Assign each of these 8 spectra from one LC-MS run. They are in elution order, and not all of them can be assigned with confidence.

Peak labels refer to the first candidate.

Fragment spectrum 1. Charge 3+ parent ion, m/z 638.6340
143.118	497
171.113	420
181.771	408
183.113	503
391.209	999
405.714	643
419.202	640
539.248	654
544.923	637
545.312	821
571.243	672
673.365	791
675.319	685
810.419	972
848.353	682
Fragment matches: [(545.312, "y(4)"), (673.365, "y(5) +Q"), (810.419, "y(6) +H"), (405.714, "y(6)(2+)"), (544.923, "y(13)(3+)"), (419.202, "b(4)"), (848.353, "b(8)"), (675.319, "y(11)-NH3(2+)"), (183.113, "a(2)"), (391.209, "a(4)"), (143.118, "internal VA-CO"), (171.113, "internal VA")]
Possible sequences:
1. [Gln->pyro-Glu]-QVAHEDGQQQHQEQLR (highly likely)

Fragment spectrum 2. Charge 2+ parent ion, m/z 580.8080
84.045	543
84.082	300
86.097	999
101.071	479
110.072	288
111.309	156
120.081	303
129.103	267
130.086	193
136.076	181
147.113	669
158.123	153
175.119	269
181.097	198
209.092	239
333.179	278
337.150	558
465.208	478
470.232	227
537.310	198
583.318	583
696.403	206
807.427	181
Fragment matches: [(147.113, "y(1) +K"), (333.179, "y(3) +GE"), (470.232, "y(4) +H"), (583.318, "y(5) +I"), (696.403, "y(6) +I"), (209.092, "b(2) +[Gln->pyro-Glu]-QP"), (337.150, "b(3) +Q"), (465.208, "b(4) +Q"), (129.103, "y(1)-H2O"), (130.086, "y(1)-NH3"), (807.427, "y(7)-NH3"), (84.045, "a(1)"), (181.097, "a(2)"), (84.082, "imm. K-NH3"), (86.097, "imm. L/I"), (101.071, "imm. Q"), (110.072, "imm. H")]
Possible sequences:
1. [Gln->pyro-Glu]-QPQQIIHGEK (almost certain)

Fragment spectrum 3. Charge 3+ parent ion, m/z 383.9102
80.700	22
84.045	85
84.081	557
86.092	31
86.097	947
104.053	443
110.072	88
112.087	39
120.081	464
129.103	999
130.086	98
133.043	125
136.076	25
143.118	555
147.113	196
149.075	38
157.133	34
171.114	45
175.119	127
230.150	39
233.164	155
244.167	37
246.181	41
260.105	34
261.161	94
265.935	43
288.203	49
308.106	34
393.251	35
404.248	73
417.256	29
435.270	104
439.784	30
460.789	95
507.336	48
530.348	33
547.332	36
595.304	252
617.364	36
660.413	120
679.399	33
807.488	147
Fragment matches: [(147.113, "y(1) +K"), (244.167, "y(2) +P"), (547.332, "y(4) +RF"), (660.413, "y(5) +I"), (807.488, "y(6) +F"), (404.248, "y(6)(2+)"), (460.789, "y(7)(2+) +I"), (230.150, "b(2) +TK"), (129.103, "y(1)-H2O"), (130.086, "y(1)-NH3"), (530.348, "internal IFIR"), (84.081, "imm. K-NH3"), (86.097, "imm. L/I"), (112.087, "imm. R-NH3"), (120.081, "imm. F")]
Possible sequences:
1. TKIFIRFPK (almost certain)

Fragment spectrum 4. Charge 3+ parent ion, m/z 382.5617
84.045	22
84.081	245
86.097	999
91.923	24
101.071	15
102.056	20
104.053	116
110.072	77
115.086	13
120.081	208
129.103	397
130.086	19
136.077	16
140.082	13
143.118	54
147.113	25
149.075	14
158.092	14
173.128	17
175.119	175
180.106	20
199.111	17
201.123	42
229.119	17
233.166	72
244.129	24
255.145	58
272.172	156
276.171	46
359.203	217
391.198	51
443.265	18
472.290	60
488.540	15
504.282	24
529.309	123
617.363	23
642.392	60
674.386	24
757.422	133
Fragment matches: [(175.119, "y(1) +R"), (272.172, "y(2) +P"), (359.203, "y(3) +S"), (180.106, "y(3)(2+)"), (472.290, "y(4) +L"), (529.309, "y(5) +G"), (642.392, "y(6) +I"), (757.422, "y(7) +D"), (443.265, "y(8)(2+) +K"), (504.282, "b(4)"), (617.363, "b(5) +I"), (674.386, "b(6) +G"), (158.092, "y(1)-NH3"), (255.145, "y(2)-NH3"), (244.129, "b(4)-NH3(2+)"), (233.166, "a(2)"), (173.128, "internal LS-CO"), (201.123, "internal LS"), (229.119, "internal DI"), (276.171, "internal FK"), (391.198, "internal FKD"), (84.081, "imm. K-NH3"), (86.097, "imm. L/I"), (120.081, "imm. F")]
Possible sequences:
1. LFKDIGLSPR (almost certain)

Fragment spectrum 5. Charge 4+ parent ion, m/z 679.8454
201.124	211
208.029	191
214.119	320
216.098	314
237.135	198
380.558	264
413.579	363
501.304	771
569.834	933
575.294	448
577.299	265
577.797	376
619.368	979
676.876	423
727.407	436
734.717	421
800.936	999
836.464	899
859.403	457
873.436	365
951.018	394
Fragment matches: [(501.304, "y(8)(2+)"), (569.834, "y(9)(2+) +H"), (619.368, "y(10)(2+) +V"), (676.876, "y(11)(2+) +D"), (727.407, "y(12)(2+) +T"), (800.936, "y(13)(2+) +F"), (836.464, "y(14)(2+) +A"), (214.119, "b(2) +VN"), (237.135, "internal VH")]
Possible sequences:
1. VNESSHYDLAFTDVHFKPGQIRR (highly likely)

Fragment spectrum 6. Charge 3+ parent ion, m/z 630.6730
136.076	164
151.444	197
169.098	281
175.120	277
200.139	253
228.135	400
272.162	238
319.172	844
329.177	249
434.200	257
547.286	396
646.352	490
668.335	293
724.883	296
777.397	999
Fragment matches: [(175.120, "y(1) +R"), (319.172, "y(3) +SG"), (434.200, "y(4) +D"), (547.286, "y(5) +L"), (646.352, "y(6) +V"), (777.397, "y(7) +M"), (668.335, "y(12)(2+)"), (724.883, "y(13)(2+) +I"), (228.135, "b(2) +LN"), (329.177, "b(3) +T"), (200.139, "a(2)")]
Possible sequences:
1. LNTIIDSDKIMVLDSGR (almost certain)

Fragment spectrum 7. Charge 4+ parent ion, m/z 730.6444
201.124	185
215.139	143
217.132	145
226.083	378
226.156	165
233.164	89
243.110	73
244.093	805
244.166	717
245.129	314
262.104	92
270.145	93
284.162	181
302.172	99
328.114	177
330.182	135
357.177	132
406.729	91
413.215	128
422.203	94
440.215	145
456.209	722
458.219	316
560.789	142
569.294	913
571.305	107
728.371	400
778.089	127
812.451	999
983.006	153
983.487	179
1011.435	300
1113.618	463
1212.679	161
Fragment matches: [(244.166, "y(2) +PK"), (812.451, "y(7)"), (406.729, "y(7)(2+)"), (1113.618, "y(10) +TSL"), (1212.679, "y(11) +V"), (262.104, "b(3) +SSS"), (226.156, "y(2)-H2O"), (244.093, "b(3)-H2O"), (357.177, "b(4)-H2O"), (571.305, "b(6)-H2O"), (201.124, "internal SL"), (215.139, "internal LT"), (217.132, "internal PF-CO"), (243.110, "internal NQ"), (245.129, "internal PF"), (284.162, "internal SLT-H2O"), (302.172, "internal SLT"), (328.114, "internal PDD"), (456.209, "internal PDDK"), (569.294, "internal PDDKI"), (728.371, "internal PPKYNQ")]
Possible sequences:
1. SSSLTLPPKYNQPFFVTSLPDDKIPK (about even)

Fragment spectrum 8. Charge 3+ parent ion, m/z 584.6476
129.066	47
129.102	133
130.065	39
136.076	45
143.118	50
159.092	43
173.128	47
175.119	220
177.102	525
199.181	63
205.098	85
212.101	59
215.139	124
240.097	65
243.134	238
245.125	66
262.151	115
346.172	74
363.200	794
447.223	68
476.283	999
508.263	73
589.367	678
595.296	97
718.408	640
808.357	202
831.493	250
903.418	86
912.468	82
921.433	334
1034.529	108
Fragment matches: [(175.119, "y(1) +R"), (262.151, "y(2) +S"), (363.200, "y(3) +T"), (476.283, "y(4) +I"), (589.367, "y(5) +L"), (718.408, "y(6) +E"), (831.493, "y(7) +L"), (205.098, "b(2) +GF"), (921.433, "b(9)"), (245.125, "y(2)-NH3"), (346.172, "y(3)-NH3"), (903.418, "b(9)-H2O"), (177.102, "a(2)"), (215.139, "internal IT"), (243.134, "internal LE")]
Possible sequences:
1. GFGSDKESILELITSR (almost certain)

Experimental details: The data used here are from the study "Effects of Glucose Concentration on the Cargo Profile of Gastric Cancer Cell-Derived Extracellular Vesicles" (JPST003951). The sample was prepared from Mus musculus. EVs isolated from conditioned media of GAN-KP cells; proteins analysed by LC-MS/MS on a Q Exactive and searched against SwissProt Mus musculus. Sample conditions: strain: GAN-KP gastric cancer cells; material: extracellular vesicles from conditioned medium. The digest was prepared with trypsin. The instrument was Q Exactive.